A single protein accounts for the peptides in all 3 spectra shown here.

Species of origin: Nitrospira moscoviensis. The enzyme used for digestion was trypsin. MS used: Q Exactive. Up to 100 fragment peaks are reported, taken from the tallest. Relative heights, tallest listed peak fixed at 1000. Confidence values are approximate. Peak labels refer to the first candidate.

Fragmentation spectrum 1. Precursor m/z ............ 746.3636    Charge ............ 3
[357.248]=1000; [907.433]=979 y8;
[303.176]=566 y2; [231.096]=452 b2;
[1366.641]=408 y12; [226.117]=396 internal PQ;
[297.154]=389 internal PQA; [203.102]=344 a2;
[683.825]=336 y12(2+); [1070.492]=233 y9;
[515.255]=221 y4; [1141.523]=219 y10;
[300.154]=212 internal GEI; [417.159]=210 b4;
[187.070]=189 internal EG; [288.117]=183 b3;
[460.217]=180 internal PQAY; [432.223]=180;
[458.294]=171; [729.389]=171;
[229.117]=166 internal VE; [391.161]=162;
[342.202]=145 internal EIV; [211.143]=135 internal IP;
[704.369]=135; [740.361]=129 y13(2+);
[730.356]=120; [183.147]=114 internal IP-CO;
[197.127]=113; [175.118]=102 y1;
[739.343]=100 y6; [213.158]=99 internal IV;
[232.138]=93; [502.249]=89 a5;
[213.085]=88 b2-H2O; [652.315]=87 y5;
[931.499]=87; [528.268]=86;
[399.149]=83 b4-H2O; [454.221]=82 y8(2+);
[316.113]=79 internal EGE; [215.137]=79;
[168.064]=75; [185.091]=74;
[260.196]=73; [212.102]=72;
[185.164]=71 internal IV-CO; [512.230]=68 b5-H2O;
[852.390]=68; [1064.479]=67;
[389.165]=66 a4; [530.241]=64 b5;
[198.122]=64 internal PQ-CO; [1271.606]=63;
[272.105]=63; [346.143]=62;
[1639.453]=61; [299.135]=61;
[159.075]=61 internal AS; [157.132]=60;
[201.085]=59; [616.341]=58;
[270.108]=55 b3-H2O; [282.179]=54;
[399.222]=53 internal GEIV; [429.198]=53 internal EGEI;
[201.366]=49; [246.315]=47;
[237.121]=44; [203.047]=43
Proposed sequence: TEGEIVEIPQAYPASHPDQR (99%)

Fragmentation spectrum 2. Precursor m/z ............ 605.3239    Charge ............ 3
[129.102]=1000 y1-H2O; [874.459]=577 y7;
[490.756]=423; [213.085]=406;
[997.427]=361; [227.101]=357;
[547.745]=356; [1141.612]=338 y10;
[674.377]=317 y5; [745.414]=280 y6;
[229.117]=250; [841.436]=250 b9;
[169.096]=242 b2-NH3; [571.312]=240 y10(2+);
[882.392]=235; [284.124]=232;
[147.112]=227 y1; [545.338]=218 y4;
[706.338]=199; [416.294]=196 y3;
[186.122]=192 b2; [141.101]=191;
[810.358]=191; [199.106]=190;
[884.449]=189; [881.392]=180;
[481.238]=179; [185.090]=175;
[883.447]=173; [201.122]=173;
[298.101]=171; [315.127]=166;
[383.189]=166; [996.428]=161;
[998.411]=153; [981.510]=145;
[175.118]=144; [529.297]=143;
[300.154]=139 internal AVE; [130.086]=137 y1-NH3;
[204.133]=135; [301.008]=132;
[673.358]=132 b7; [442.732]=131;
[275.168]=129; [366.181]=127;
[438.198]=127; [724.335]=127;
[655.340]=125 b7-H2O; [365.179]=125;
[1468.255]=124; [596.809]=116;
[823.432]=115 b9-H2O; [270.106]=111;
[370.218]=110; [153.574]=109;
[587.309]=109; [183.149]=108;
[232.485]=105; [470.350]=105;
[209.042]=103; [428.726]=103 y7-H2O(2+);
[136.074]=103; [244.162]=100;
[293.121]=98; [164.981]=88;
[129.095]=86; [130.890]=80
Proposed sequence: GKATDLSPAVEAEEIRK (99%)

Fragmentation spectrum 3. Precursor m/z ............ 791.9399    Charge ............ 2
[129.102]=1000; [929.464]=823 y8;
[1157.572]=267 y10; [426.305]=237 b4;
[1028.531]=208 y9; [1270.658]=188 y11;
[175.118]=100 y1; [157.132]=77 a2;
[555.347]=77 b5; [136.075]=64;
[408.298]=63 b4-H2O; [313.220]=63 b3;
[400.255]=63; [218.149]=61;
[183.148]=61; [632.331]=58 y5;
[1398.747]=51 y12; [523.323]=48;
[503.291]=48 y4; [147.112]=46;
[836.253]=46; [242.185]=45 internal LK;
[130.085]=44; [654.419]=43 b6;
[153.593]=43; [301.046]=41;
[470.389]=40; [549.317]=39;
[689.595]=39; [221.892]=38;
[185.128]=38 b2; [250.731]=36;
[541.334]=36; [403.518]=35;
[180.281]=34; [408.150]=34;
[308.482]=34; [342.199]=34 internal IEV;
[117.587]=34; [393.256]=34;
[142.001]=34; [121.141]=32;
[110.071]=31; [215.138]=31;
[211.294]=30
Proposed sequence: ALKIEVPAEEVTQR (99%)

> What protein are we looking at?
Trigger factor (tig, A0A0K2G6S9).

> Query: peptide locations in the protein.
ALKIEVPAEEVTQR (16-29), TEGEIVEIPQAYPASHPDQR (217-236), GKATDLSPAVEAEEIRK (335-351).

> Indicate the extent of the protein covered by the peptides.
12%, that is 51 of 440 residues.